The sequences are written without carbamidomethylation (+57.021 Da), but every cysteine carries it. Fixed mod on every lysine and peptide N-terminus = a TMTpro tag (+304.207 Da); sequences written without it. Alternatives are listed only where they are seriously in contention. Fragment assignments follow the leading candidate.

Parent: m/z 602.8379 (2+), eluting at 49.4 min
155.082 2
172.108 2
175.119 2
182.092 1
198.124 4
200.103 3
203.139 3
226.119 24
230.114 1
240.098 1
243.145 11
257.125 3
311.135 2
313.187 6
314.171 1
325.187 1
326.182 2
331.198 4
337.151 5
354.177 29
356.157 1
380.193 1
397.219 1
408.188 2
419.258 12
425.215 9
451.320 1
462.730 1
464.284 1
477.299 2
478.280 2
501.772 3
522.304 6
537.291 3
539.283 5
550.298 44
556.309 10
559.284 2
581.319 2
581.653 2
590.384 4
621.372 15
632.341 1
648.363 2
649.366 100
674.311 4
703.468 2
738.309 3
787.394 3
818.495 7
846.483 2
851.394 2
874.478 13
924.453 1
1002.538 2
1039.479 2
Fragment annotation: 172.108: internal-QA-28 | 198.124: internal-PQ-28 | 200.103: internal-QA | 203.139: y2 | 226.119: internal-PQ | 257.125: internal-QQ | 313.187: y3-18 | 314.171: y3-17 | 325.187: internal-VPQ | 331.198: y3 | 354.177: internal-PQQ | 419.258: b1 | 425.215: internal-PQQA | 522.304: a2 | 539.283: y5-17 | 550.298: b2 | 556.309: y5 | 621.372: a3 | 632.341: b3-17 | 649.366: b3 | 846.483: a5 | 874.478: b5 | 1002.538: b6
Rank 1: NMVPQQAL, 98%
Modified residues: only the fixed ones | Monoisotopic mass: 1203.6606 Da | Mass error: +0.5 ppm | Intensity explained: 79% | Cleavages seen: 5 of 7 | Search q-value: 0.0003 | Precursor neutral mass: 1203.661 Da

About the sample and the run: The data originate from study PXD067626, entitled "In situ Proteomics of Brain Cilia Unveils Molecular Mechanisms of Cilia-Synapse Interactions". Biological source: Mus musculus. Conditions of this sample: extract: streptavidin-enriched biotinylated proteins; fraction: fraction 5. Digestion enzyme: trypsin. MS2 fragmentation method: HCD.